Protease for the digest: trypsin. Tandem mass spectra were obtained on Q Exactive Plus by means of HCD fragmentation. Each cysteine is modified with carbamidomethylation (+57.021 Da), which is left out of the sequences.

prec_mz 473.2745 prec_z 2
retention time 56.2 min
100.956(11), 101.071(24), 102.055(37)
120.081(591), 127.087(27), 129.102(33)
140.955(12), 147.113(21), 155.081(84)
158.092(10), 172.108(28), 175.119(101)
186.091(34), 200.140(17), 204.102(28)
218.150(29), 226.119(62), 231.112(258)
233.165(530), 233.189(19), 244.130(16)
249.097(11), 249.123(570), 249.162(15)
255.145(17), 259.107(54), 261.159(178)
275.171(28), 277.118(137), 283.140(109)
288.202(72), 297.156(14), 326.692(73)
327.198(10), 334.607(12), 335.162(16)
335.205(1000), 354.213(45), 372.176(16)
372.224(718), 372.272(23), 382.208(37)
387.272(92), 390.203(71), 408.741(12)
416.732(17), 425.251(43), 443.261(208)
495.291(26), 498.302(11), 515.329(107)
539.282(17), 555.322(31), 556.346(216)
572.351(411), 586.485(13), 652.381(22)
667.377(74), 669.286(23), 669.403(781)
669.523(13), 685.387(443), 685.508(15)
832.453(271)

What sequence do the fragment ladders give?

The neutral mass of the precursor (m/z 473.2745, 2+) is 944.534 Da.

From a start of water plus a proton (19.018), the y ions read from the C-terminal end:
y1 147.113: +128.095 = K
y2 218.150: +71.037 = A
y3 275.171: +57.021 = G
y4 372.224: +97.053 = P
y5 443.261: +71.037 = A
y6 556.346: +113.085 = L/I
y7 685.387: +129.041 = E
y8 832.453: +147.066 = F
Step from the last y ion to MH+: 113.09 = L/I

Here is the b series, read from the N-terminus and starting from a proton (1.007):
b2 261.159: +260.152 = tentatively F + L/I, order unknown
b3 390.203: +129.044 = E

Matched to IFEIAPGAK, 944.533 Da calc. The mass differences alone cannot distinguish L from I.

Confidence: firm, 99%
Annotation: 147.113 -> y1, 218.150 -> y2, 275.171 -> y3, 372.224 -> y4, 443.261 -> y5, 556.346 -> y6, 685.387 -> y7, 832.453 -> y8, 416.732 -> y8 2+, 261.159 -> b2, 390.203 -> b3, 129.102 -> y1-H2O, 200.140 -> y2-H2O, 354.213 -> y4-H2O, 667.377 -> y7-H2O, 233.165 -> a2, 127.087 -> internal PG-CO, 155.081 -> internal PG, 226.119 -> internal APG, 297.156 -> internal APGA, 102.055 -> immonium E, 120.081 -> immonium F
Likely also present: EFPGQVLR [z=2] - 175.119 -> y1, 277.118 -> b2, 288.202 -> y2, 387.272 -> y3, 515.329 -> y4, 572.351 -> y5, 669.403 -> y6